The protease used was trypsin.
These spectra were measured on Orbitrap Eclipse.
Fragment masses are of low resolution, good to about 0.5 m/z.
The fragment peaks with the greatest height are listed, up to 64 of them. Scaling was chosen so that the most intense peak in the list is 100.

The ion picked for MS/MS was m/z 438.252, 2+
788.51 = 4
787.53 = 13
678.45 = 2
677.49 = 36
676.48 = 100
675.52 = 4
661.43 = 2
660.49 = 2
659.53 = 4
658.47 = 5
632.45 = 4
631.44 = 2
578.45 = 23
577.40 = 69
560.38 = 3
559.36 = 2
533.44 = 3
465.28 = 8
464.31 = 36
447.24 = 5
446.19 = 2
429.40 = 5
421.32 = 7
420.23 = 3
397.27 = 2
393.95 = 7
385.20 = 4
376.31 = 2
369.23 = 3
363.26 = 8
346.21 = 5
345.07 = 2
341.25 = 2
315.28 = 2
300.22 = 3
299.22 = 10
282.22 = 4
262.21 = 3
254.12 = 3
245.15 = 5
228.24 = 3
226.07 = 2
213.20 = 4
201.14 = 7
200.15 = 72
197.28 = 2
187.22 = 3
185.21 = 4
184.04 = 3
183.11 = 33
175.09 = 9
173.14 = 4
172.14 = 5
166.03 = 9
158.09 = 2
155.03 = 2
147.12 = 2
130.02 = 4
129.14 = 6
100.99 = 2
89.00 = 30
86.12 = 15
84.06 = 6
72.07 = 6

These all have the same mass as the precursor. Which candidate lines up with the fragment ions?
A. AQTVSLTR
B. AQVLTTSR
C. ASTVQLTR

AQVLTTSR, choice B. Tally of matched b and y ions: 3 for A, 8 for B and 1 for C.

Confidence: 0.99
Assignments: 72.07 imm. V | 86.12 imm. L/I | 172.14 a2 | 175.09 y1 | 183.11 b2-NH3 | 200.15 b2 | 245.15 y2-NH3 | 262.21 y2 | 282.22 b3-NH3 | 299.22 b3 | 346.21 y3-NH3 | 363.26 y3 | 446.19 y4-H2O | 447.24 y4-NH3 | 464.31 y4 | 465.28 y4 isotope | 559.36 y5-H2O | 560.38 y5-NH3 | 577.40 y5 | 578.45 y5 isotope | 658.47 y6-H2O | 676.48 y6 | 677.49 y6 isotope | 787.53 y7-NH3 | 788.51 y7-NH3 isotope